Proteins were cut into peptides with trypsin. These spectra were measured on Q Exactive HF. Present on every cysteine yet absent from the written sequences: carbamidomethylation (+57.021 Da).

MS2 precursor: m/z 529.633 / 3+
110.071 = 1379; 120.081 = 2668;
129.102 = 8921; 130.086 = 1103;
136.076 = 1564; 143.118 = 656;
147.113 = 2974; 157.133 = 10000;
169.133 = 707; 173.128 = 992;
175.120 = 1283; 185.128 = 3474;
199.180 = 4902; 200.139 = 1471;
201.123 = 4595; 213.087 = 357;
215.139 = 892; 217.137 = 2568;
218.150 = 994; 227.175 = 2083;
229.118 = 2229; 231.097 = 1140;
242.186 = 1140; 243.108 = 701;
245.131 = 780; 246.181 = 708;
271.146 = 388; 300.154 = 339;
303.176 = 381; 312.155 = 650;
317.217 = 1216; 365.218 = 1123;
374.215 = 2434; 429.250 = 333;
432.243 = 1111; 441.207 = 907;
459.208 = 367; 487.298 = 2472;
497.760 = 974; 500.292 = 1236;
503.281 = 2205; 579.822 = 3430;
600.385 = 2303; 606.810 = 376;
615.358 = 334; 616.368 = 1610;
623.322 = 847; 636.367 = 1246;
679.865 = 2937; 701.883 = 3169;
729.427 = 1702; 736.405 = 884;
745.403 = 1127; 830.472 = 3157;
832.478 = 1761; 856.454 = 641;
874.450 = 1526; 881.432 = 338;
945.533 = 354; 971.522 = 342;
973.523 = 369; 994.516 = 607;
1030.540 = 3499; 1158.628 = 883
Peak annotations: -
Shortlist: unassigned
Precursor neutral mass: 1585.877 Da